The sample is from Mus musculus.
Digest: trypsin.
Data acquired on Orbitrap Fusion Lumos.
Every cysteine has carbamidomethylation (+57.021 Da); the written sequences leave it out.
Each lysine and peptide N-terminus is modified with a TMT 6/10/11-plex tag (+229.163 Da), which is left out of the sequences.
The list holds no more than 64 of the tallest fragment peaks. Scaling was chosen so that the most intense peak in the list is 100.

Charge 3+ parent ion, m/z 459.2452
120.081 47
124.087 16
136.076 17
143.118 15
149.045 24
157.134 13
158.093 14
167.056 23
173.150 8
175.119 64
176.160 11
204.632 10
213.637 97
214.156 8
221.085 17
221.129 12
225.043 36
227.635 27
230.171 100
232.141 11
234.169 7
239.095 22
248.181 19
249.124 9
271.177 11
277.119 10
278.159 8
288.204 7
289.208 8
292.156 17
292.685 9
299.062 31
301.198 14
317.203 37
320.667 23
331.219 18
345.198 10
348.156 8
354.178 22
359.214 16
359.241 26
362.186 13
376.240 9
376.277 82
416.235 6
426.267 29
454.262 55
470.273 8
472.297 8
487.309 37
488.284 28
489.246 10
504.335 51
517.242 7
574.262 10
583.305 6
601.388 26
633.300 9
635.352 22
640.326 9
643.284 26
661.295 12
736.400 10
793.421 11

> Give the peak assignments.
y1	175.119
y2	288.204
y3	359.241
y4	488.284
y5	635.352
y6	736.400
y7	793.421
b1	317.203
b2	454.262
b2(2+)	227.635
b3	583.305
b3(2+)	292.156
b4	640.326
b4(2+)	320.667
y1-NH3	158.093
y2-NH3	271.177
y4-H2O	470.273
b5-H2O(2+)	362.186
a1	289.208
a2	426.267
int(FEA)	348.156
Imm-F	120.081
whole tag	230.171

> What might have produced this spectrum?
{"SHEGTFEAIR": 0.99}

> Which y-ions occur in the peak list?
y1, y2, y3, y4, y5, y6 and y7.